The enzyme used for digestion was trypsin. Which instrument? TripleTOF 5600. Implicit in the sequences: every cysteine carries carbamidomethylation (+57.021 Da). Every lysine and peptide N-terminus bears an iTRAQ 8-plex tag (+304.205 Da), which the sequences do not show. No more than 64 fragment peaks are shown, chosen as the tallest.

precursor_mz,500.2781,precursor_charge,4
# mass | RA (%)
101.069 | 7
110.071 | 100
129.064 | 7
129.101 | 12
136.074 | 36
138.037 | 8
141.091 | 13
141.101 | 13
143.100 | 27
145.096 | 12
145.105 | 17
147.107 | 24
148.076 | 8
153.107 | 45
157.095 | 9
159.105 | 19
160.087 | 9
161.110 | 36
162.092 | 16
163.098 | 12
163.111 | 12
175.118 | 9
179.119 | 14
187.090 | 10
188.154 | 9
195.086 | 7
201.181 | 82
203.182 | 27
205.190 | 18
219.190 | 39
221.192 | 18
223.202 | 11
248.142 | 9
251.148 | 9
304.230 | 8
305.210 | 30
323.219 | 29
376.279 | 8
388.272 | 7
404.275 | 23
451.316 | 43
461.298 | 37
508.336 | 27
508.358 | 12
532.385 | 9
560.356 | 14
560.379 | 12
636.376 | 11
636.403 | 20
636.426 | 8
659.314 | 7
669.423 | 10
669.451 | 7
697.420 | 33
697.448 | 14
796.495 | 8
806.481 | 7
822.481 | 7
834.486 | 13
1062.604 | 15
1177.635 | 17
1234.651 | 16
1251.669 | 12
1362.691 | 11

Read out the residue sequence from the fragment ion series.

At charge 4+, a precursor m/z of 500.2781 gives a neutral mass of 1997.083 Da.

Reading the y ions from the C-terminus, with water plus a proton (19.018) as the start:
y1 451.316: +432.298 = K(+304.21)
y2 508.336: +57.020 = G
y3 636.403: +128.067 = Q
From the end of the y ladder to the whole peptide (MH+): 1361.69 = residues not identified by this step

Reading from the N-terminal end, the b series starts at a proton (1.007):
b1 404.275: +403.268 = V with the terminal +304.21
b2 461.298: +57.023 = G
b3 560.379: +99.081 = V
b4 697.420: +137.041 = H
b5 834.486: +137.066 = H
b7 1062.604: +228.118 = a gap consistent with D + L/I, or E + V
b8 1177.635: +115.031 = D
b9 1234.651: +57.016 = G
b10 1362.691: +128.040 = Q
Delta (MH+ - H2O - last b): 617.39 = residues not identified by this step

Combined: VGVHH<gap 228.118>DGQQGK. These steps give only the mass of each gap.

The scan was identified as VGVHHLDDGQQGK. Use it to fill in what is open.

- LD: calculated 228.111, observed 228.118
Its calculated mass is 1997.090 Da, and the precursor gives 1997.083.

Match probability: 99%
Peak labels:
- imm Q, 101.07
- imm H, 110.07
- tag ion, 305.21
- a1, 376.28
- b1, 404.28
- y1, 451.32
- b2, 461.30
- y2, 508.34
- a3, 532.39
- b3, 560.38
- y3, 636.40
- b4, 697.42
- b5, 834.49
- b7, 1062.60
- b8, 1177.64
- b9, 1234.65
- b10, 1362.69